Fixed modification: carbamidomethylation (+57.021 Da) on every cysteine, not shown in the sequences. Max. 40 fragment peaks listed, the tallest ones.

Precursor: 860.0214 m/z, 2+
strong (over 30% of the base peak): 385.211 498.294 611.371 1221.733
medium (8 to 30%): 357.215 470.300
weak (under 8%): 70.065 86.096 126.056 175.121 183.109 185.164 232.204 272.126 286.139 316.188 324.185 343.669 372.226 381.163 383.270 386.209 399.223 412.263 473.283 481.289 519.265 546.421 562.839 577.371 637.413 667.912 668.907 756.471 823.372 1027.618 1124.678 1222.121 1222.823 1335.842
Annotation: y1 = 175.121, y4 = 473.283, y7 = 756.471, y10 = 1027.618, y11 = 1124.678, y11^2 = 562.839, y12 = 1221.733, y12^2 = 611.371, y13^2 = 667.912, b3 = 286.139, b4 = 385.211, b5 = 498.294, a4 = 357.215, a5 = 470.300, int GDV = 272.126, imm P = 70.065, imm L/I = 86.096
Putative IDs:
1. LGDVIPPGITIVAQAVR: 0.99
Chemical formula: C78H135N21O22
Mass error: +11.2 ppm
Intensity explained: 75%
Cleavages seen: 8 of 16
Precursor neutral mass: 1718.028 Da
Cleavage: one end was not made by the enzyme

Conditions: The protein sample was treated with trypsin for digestion. The experiment used CID for fragmentation.